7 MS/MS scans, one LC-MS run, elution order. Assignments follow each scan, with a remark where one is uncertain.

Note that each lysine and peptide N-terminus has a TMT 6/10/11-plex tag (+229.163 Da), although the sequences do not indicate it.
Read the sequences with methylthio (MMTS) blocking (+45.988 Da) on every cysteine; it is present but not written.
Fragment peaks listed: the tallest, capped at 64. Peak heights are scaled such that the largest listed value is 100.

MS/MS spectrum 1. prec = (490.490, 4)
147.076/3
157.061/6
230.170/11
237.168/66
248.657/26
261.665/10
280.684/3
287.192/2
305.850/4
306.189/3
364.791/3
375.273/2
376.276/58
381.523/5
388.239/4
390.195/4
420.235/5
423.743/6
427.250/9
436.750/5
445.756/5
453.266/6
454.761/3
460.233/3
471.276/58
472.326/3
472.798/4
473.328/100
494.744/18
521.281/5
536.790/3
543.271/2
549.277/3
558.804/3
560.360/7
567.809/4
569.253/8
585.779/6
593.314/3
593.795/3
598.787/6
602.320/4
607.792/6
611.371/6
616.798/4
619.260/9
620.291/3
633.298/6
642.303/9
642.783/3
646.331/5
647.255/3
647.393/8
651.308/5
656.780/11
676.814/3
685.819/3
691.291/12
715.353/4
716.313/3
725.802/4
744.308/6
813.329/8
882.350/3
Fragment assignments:
376.28  y(1)
473.33  y(2)
237.17  y(2)++
560.36  y(3)
280.68  y(3)++
647.39  y(4)
287.19  b(1)
388.24  b(2)
569.25  b(3)
460.23  b(6)++
656.78  b(9)++
471.28  b(3)-H3PO4
494.74  b(7)-H3PO4++
543.27  b(8)-H3PO4++
607.79  b(9)-H3PO4++
651.31  b(10)-H3PO4++
691.29  b(10)-H2O++
647.26  PRS(ph)PE internal
744.31  PPRS(ph)PE internal
230.17  tag ion
ID: GTT(ph)PPRS(ph)PESSPK (prob. 95%)
Elemental formula: C72[13C]8H135N19[15N]2O31P2 | Share of listed intensity explained: 63% | From protein: Junctophilin-1 (Jph1, Q9ET80) | Neutral mass: 1957.931 Da

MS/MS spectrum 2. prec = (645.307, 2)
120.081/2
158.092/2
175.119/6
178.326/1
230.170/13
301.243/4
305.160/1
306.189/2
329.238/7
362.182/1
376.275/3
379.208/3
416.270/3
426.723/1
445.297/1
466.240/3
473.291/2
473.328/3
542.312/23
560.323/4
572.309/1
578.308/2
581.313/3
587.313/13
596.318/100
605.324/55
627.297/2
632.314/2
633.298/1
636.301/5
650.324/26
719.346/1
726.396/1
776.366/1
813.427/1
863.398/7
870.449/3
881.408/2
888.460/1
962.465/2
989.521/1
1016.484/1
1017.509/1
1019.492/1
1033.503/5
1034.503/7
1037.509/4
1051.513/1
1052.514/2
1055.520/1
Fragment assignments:
175.12  y(1)
379.21  y(3)
466.24  y(4)
650.32  y(6)
329.24  b(1)
416.27  b(2)
473.29  b(3)
158.09  y(1)-NH3
305.16  y(2)-NH3
362.18  y(3)-NH3
632.31  y(6)-H2O
633.30  y(6)-NH3
776.37  y(8)-H3PO4
863.40  y(9)-H3PO4
542.31  b(4)-H3PO4
726.40  b(6)-H3PO4
813.43  b(7)-H3PO4
870.45  b(8)-H3PO4
1017.51  b(9)-H3PO4
301.24  a(1)
445.30  a(3)
596.32  p-H3PO4++
636.30  p-H2O++
120.08  immonium F
230.17  tag ion
ID: VSGS(ph)PSSGFR (prob. 99%)
Elemental formula: C49[13C]4H86N14[15N]O20P | Share of listed intensity explained: 65% | From protein: Neurofilament medium polypeptide (Nefm, P08553) | Neutral mass: 1288.599 Da

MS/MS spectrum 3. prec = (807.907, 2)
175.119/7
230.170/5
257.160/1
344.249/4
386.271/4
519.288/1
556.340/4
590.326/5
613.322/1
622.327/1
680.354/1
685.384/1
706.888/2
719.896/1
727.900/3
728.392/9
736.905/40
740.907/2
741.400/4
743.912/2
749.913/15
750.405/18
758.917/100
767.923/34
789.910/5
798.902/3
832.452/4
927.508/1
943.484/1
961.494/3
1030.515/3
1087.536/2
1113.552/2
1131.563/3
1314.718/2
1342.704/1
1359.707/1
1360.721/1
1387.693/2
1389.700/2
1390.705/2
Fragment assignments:
175.12  y(1)
519.29  y(5)
590.33  y(6)
832.45  y(8)
961.49  y(9)
386.27  b(1)
257.16  y(2)-NH3
943.48  y(9)-H2O
1030.52  y(10)-H3PO4
1131.56  y(11)-H3PO4
556.34  b(3)-H3PO4
685.38  b(4)-H3PO4
927.51  b(6)-H3PO4
622.33  b(10)-H3PO4++
1342.70  b(11)-H3PO4
758.92  p-H3PO4++
798.90  p-H2O++
230.17  tag ion
ID: RTS(ph)ELEAASSVR (prob. 90%); else RT(ph)SELEAASSVR (prob. 10%)
The site of the modification is ambiguous.
Elemental formula: C60[13C]4H113N19[15N]O26P | Share of listed intensity explained: 49% | From protein: Titin (Ttn, A2ASS6) | Neutral mass: 1613.799 Da

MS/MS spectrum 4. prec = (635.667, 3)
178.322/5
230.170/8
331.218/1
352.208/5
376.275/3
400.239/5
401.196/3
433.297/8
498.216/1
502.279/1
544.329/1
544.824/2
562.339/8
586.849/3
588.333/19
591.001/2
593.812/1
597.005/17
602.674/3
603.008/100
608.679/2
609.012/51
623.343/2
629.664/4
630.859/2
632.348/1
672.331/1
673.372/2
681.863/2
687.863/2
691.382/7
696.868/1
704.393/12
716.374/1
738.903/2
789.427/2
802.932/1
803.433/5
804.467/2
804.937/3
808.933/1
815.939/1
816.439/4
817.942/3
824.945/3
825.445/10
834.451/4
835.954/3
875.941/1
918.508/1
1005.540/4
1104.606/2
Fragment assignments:
376.28  y(1)
433.30  y(2)
562.34  y(3)
691.38  y(4)
804.47  y(5)
918.51  y(6)
1005.54  y(7)
1104.61  y(8)
630.86  y(9)++
704.39  y(10)++
331.22  b(1)
498.22  b(2)
401.20  b(4)++
672.33  b(9)++
544.33  y(3)-H2O
673.37  y(4)-H2O
738.90  y(11)-H3PO4++
400.24  b(2)-H3PO4
352.21  b(4)-H3PO4++
502.28  b(7)-H3PO4++
623.34  b(9)-H3PO4++
687.86  b(10)-H3PO4++
716.37  b(11)-H3PO4++
603.01  p-H3PO4+++
629.66  p-H2O+++
230.17  tag ion
ID: TS(ph)FRVSNLEEGK (prob. 99%)
Elemental formula: C74[13C]8H136N19[15N]2O28P | Share of listed intensity explained: 56% | From protein: Titin (Ttn, A2ASS6) | Neutral mass: 1903.979 Da

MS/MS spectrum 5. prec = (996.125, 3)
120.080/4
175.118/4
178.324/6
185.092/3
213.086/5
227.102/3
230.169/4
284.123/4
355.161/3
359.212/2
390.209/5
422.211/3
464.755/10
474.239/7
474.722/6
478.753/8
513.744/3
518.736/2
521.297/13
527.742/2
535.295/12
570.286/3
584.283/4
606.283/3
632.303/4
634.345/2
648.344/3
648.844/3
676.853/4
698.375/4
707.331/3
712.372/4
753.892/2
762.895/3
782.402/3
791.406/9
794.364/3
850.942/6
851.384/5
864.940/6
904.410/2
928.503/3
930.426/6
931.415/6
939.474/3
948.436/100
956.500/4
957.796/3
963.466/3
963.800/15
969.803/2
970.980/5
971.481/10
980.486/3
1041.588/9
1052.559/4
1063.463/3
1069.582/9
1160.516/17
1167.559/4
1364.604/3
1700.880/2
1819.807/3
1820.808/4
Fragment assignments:
175.12  y(1)
390.21  y(3)
606.28  y(5)
707.33  y(6)
794.36  y(7)
851.38  y(8)
948.44  y(9)
474.72  y(9)++
1063.46  y(10)
1160.52  y(11)
1364.60  y(13)
1819.81  y(18)
359.21  b(1)
474.24  b(2)
527.74  b(7)++
1167.56  b(8)
584.28  b(8)++
930.43  y(9)-H2O
931.42  y(9)-NH3
422.21  b(6)-H3PO4++
956.50  b(7)-H3PO4
478.75  b(7)-H3PO4++
518.74  b(7)-H2O++
1069.58  b(8)-H3PO4
535.30  b(8)-H3PO4++
648.34  b(10)-H3PO4++
676.85  b(11)-H3PO4++
712.37  b(12)-H3PO4++
762.90  b(13)-H3PO4++
791.41  b(14)-H3PO4++
864.94  b(15)-H3PO4++
970.98  b(17)-H3PO4++
963.47  p-H3PO4+++
185.09  PD-CO internal
213.09  PD internal
227.10  PE internal
284.12  PEG internal
355.16  PEGA internal
120.08  immonium F
230.17  tag ion
648.84  b(10)-H3PO4++ M+1
971.48  b(17)-H3PO4++ M+1
1820.81  y(18) M+1
ID: EDSRGS(ph)LIPEGATGFPDPGSTSENTR (prob. 50%); else EDS(ph)RGSLIPEGATGFPDPGSTSENTR (prob. 45%)
The site of the modification is ambiguous.
From protein: Dedicator of cytokinesis protein 11 (Dock11, A2AF47) | Neutral mass: 2985.353 Da

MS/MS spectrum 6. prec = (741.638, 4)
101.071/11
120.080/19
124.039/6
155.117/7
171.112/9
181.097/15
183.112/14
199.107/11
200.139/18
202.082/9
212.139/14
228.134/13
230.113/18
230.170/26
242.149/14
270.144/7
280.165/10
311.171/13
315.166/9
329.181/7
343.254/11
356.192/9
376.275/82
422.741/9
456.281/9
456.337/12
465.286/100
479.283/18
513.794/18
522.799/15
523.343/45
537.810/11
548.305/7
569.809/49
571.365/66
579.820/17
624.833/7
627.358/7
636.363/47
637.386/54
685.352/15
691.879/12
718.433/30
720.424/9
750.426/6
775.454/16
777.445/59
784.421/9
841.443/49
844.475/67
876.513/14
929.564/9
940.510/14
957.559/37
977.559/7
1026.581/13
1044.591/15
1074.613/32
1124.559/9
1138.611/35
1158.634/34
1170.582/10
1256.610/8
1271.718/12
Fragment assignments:
376.28  y(1)
523.34  y(2)
637.39  y(3)
784.42  y(4)
841.44  y(5)
940.51  y(6)
1138.61  y(8)
569.81  y(8)++
343.25  b(1)
456.34  b(2)
571.37  b(3)
718.43  b(4)
775.45  b(5)
1256.61  b(9)
720.42  y(4)-CH4SO
777.45  y(5)-CH4SO
876.51  y(6)-CH4SO
977.56  y(7)-CH4SO
1074.61  y(8)-CH4SO
537.81  y(8)-CH4SO++
624.83  y(9)-H2O++
844.48  b(6)-H3PO4
957.56  b(7)-H3PO4
1044.59  b(8)-H3PO4
1124.56  b(8)-H2O
1158.63  b(9)-H3PO4
1271.72  b(10)-H3PO4
171.11  PT-CO internal
181.10  PT-H2O internal
199.11  PT internal
200.14  NL-CO internal
202.08  SN internal
228.13  NL internal
230.11  TQ internal
242.15  LQ internal
311.17  QVT-H2O internal
315.17  LSN internal
329.18  QVT internal
356.19  NLQ internal
101.07  immonium Q
120.08  immonium F
230.17  tag ion
ID: LLDFGS(ph)LSNLQVTQPTVGM(ox)NFK (prob. 99%)
Elemental formula: C124[13C]8H214N29[15N]2O41PS | Share of listed intensity explained: 73% | From protein: Small ribosomal subunit protein eS17 (Rps17, P63276) | Neutral mass: 2962.523 Da

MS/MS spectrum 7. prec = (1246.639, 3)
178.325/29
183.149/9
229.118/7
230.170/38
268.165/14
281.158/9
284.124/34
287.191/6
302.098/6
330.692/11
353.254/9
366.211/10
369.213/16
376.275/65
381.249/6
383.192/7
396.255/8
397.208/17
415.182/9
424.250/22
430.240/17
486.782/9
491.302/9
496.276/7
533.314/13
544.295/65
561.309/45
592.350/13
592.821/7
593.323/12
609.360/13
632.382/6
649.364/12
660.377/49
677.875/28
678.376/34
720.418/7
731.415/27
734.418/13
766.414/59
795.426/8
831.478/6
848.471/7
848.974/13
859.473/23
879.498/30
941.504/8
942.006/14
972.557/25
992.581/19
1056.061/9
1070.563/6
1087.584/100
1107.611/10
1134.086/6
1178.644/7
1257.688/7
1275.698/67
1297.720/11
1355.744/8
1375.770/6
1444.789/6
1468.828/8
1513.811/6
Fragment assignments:
376.28  y(1)
491.30  y(2)
592.35  y(3)
766.41  y(5)
879.50  y(6)
992.58  y(7)
1107.61  y(8)
1178.64  y(9)
1275.70  y(10)
287.19  b(1)
424.25  b(2)
561.31  b(3)
281.16  b(3)++
660.38  b(4)
330.69  b(4)++
731.42  b(5)
366.21  b(5)++
859.47  b(6)
430.24  b(6)++
972.56  b(7)
486.78  b(7)++
1087.58  b(8)
544.30  b(8)++
592.82  b(9)++
1297.72  b(10)
649.36  b(10)++
677.88  b(11)++
734.42  b(12)++
848.47  b(14)++
941.50  b(16)++
1257.69  y(10)-H2O
1070.56  b(8)-NH3
396.26  a(2)
533.31  a(3)
632.38  a(4)
831.48  a(6)
229.12  LD internal
268.17  PLG internal
284.12  PAD internal
302.10  DAD internal
381.25  PLGI internal
383.19  DPLG internal
397.21  PADI internal
415.18  LDAD internal
609.36  PLGILD internal
230.17  tag ion
678.38  b(11)++ M+1
848.97  b(14)++ M+1
942.01  b(16)++ M+1
ID: GHHVAQLDPLGILDADLDS(ph)SVPADIISSTDK (prob. 50%); else GHHVAQLDPLGILDADLDSS(ph)VPADIISSTDK (prob. 50%)
The site of the modification is ambiguous.
From protein: 2-oxoglutarate dehydrogenase complex component E1 (Ogdh, Q60597) | Neutral mass: 3736.895 Da

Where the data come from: In terms of species, the sample is from Mus musculus. Conditions of this sample: strain: C57BL/6J; material: quadriceps muscle; extract: TiO2 phosphopeptide enrichment (acetyl-lysine flow-through); sex: female; mixed groups: young, aged, aged + Corylin, pooled reference. Digestion protease: trypsin. Instrument | Orbitrap Fusion Lumos.